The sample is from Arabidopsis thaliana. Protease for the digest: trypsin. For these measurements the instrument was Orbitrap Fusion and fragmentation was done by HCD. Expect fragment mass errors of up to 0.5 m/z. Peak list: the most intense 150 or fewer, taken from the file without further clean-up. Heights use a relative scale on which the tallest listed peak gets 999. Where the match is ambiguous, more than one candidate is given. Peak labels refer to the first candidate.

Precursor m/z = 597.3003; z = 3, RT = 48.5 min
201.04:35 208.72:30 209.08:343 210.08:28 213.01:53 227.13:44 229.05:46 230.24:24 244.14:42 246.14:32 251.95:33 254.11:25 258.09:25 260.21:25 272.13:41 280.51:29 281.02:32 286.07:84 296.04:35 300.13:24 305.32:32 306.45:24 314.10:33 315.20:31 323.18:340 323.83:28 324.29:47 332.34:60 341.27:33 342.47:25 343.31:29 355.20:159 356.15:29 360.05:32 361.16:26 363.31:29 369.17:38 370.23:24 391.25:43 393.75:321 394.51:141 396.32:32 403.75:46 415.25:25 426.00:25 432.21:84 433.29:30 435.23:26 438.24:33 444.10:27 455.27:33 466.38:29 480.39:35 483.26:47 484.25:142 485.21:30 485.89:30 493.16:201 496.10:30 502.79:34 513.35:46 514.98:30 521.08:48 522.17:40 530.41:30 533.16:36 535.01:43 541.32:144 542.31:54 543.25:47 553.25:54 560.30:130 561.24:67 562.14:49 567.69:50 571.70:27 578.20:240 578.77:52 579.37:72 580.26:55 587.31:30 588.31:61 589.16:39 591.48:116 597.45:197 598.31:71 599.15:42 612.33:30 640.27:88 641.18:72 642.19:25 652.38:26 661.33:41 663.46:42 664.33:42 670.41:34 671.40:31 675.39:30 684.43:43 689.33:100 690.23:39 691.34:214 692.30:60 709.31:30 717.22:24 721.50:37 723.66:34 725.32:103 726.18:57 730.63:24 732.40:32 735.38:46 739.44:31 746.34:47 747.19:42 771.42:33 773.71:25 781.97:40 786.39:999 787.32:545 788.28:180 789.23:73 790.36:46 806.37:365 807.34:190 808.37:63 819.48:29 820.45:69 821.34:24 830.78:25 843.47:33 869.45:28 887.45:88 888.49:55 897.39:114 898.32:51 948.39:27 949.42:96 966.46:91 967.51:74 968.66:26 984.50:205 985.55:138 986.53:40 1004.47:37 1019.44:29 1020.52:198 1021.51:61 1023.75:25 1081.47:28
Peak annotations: 246.14 -> y(2) +VK | 432.21 -> y(3) +W | 560.30 -> y(4) +Q | 689.33 -> y(5) +E | 786.39 -> y(6) +P | 393.75 -> y(6)^2 | 887.45 -> y(7) +T | 984.50 -> y(8) +P | 209.08 -> b(2) +AH | 323.18 -> b(3) +N | 578.20 -> b(6) +PTG | 691.34 -> b(7) +I | 806.37 -> b(8) +D | 1004.47 -> b(10) +PT | 966.46 -> y(8)-H2O | 541.32 -> y(9)-H2O^2 | 725.32 -> y(13)-H2O^2 | 484.25 -> y(8)-NH3^2 or y(8)-H2O^2 | 493.16 -> y(8)^2 or a(5) | 591.48 -> prec-H2O^3 | 433.29 -> y(3) iso1 | 690.23 -> y(5) iso1 | 692.30 -> b(7) iso1 | 787.32 -> y(6) iso1 | 807.34 -> b(8) iso1 | 888.49 -> y(7) iso1 | 985.55 -> y(8) iso1
Peptide call: AHNPTGIDPTPEQWVK - firm, 99%
Modifications: none; Molecular formula: C80H120N22O25; Mass error: -0.2 ppm; Bond coverage: 11 of 15; Peptide ends: one end was not made by the enzyme